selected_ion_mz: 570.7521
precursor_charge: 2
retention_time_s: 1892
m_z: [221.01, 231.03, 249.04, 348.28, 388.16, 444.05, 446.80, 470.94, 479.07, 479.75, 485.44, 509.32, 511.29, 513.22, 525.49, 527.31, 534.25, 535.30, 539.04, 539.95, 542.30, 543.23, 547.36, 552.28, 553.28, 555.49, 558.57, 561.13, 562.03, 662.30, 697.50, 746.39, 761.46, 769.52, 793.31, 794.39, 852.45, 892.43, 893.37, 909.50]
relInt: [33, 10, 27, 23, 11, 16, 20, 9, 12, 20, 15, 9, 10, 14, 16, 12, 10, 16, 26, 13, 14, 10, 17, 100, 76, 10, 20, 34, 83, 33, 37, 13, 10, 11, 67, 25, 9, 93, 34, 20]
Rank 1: TFVMDEENR, probability 99%
Modified residues: none | Intensity explained: 41% | Neutral mass: 1139.490 Da | Order taken from the database: T1-F2, N8-R9
Marked peaks: b2 = 249.04, b3 = 348.28, y7++ = 446.80, y4 = 547.36, precursor-H2O++ = 562.03, y5 = 662.30, y6 = 793.31, y6 iso1 = 794.39, b7 = 852.45, y7 = 892.43, y7 iso1 = 893.37

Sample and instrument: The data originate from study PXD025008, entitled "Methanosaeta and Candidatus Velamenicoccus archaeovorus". The sample: run type: fraction series; organism: Methanosaeta and Candidatus Velamenicoccus archaeovorus (enrichment culture); material: cells; medium: methanogenic medium with limonene as carbon source; fraction: gel slice 02. Proteins were cut into peptides with trypsin. Setup: LTQ Orbitrap Velos, CID. Fragment masses are of low resolution, good to about 0.5 m/z.